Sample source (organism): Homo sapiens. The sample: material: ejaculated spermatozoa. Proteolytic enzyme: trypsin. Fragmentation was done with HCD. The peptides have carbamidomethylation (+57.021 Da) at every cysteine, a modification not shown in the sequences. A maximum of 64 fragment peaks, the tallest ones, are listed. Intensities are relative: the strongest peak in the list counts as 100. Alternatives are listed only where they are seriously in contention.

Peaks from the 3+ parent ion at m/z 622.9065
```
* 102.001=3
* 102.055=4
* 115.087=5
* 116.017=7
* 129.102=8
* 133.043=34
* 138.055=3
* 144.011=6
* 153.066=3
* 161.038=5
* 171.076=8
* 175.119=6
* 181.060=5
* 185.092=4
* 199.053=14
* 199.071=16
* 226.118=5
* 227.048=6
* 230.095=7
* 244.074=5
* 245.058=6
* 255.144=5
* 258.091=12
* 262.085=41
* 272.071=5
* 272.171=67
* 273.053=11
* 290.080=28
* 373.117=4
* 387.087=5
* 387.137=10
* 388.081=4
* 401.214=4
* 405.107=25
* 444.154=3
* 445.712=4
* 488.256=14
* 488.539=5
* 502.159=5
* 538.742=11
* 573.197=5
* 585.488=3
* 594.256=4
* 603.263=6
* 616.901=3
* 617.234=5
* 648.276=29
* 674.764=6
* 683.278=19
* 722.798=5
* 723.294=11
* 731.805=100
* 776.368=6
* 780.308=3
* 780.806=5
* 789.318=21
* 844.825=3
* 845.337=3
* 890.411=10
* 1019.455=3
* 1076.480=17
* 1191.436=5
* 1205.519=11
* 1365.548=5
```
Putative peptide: CEDPCEGENKCSEPR
Certainty: 0.99
Other possibilities: none
Elemental formula: C70H111N23O31S3; Precursor error: -0.1 ppm; Matched intensity: 76%; From protein: A-kinase anchor protein 4 (AKAP4, Q5JQC9); Position in protein: 645-659; Precursor neutral mass: 1865.698 Da; Residues the ladder does not order: C1-E2, C11-S12
Peak labels: 102.055 -> immonium E; 133.043 -> a1; 175.119 -> y1; 230.095 -> int PC-CO; 255.144 -> y2-NH3; 258.091 -> int PC; 262.085 -> a2; 272.071 -> b2-H2O; 272.171 -> y2; 290.080 -> b2; 373.117 -> int DPC; 401.214 -> y3; 405.107 -> b3; 444.154 -> int PCEG; 445.712 -> y7++; 502.159 -> b4; 538.742 -> y9++; 573.197 -> int PCEGE; 594.256 -> y10-H2O++; 603.263 -> y10++; 616.901 -> precursor-H2O+++; 617.234 -> precursor-NH3+++; 648.276 -> y5; 674.764 -> y11-NH3++; 683.278 -> y11++; 722.798 -> y12-H2O++; 723.294 -> y12-NH3++; 731.805 -> y12++; 776.368 -> y6; 780.308 -> y13-H2O++; 780.806 -> y13-NH3++; 789.318 -> y13++; 890.411 -> y7; 1019.455 -> y8; 1076.480 -> y9; 1205.519 -> y10; 1365.548 -> y11